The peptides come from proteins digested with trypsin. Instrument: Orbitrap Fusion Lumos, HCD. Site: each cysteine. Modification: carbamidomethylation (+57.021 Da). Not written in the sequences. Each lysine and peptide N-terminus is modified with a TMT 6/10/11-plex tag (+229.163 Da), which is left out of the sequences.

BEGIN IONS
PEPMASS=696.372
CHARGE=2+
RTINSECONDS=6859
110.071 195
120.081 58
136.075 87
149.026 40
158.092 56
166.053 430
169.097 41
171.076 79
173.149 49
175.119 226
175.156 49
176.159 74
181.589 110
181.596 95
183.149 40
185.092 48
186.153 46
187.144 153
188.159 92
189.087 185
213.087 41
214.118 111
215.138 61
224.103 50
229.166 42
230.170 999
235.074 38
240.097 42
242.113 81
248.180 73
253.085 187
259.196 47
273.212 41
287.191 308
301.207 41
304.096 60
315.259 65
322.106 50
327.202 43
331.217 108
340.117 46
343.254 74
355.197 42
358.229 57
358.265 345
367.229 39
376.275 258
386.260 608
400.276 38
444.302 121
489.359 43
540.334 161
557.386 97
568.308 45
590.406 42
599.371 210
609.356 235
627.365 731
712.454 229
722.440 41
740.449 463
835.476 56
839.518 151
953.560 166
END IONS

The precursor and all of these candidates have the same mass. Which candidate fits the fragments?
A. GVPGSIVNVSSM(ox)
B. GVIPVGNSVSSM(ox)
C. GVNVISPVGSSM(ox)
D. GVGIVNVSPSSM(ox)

Answer: A
Matches (b and y ions) = 10 for A, 6 for B, 7 for C and 5 for D.

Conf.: almost certain
Interpreted peaks:
y1+: 166.053
y2-CH4SO+: 189.087
internal VN: 214.118
internal PGS-H2O: 224.103
whole tag: 230.170
y2-H2O+: 235.074
internal PGS: 242.113
y2+: 253.085
a1+: 259.196
b1+: 287.191
y3-H2O+: 322.106
internal IVN: 327.202
y3+: 340.117
internal PGSI: 355.197
a2+: 358.265
b2+: 386.260
b4+: 540.334
internal PGSIVN: 568.308
a5+: 599.371
b5-H2O+: 609.356
b5+: 627.365
a6+: 712.454
b6-H2O+: 722.440
b6+: 740.449
b7+: 839.518
b8+: 953.560